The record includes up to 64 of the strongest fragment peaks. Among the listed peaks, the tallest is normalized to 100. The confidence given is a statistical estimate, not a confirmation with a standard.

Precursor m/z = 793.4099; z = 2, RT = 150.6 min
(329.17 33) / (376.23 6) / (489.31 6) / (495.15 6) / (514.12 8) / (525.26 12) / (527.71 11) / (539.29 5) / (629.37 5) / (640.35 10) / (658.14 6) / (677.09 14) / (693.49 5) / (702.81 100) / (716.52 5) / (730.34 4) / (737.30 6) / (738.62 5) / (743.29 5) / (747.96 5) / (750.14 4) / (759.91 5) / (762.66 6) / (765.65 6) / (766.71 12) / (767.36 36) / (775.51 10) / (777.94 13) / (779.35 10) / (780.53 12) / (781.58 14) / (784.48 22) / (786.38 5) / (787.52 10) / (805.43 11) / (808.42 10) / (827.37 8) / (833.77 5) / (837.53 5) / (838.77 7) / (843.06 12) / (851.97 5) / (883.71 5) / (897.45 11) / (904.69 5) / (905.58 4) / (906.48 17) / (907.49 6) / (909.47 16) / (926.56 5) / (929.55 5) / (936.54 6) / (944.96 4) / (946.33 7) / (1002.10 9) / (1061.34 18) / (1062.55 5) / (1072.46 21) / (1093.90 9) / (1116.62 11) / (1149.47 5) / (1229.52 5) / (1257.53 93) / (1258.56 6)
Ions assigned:
1257.53	y(11)+
329.17	b(1)+ or y(2)+
784.48	p-H2O++
1072.46	b(8)+
1061.34	y(9)+
909.47	b(7)+
677.09	y(5)+
525.26	b(3)+
640.35	b(4)+
808.42	b(6)+
514.12	y(4)+
946.33	y(8)+
1258.56	y(11)+ isotope
737.30	b(5)+
Putative peptide: (tmt)-VPVDPATYGQFY, probability 0.99
Elemental formula: C73[13C]4H109N14[15N]O21
Mass error: +1.6 ppm
Backbone bonds with an ion: 7 of 11
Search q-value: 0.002
Precursor neutral mass: 1584.805 Da
Specificity: one end was not made by the enzyme

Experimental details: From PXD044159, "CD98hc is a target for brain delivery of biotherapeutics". The sample was sourced from Homo sapiens. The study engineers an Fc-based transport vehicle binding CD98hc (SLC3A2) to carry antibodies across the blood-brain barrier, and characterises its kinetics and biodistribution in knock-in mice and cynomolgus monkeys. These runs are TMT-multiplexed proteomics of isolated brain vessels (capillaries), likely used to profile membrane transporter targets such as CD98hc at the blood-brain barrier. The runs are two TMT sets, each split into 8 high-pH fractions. The proteins were cleaved with trypsin. Instrument used: Orbitrap Fusion. Fragmentation used: CID. Fragments were measured at unit resolution, so match them within 0.5 m/z.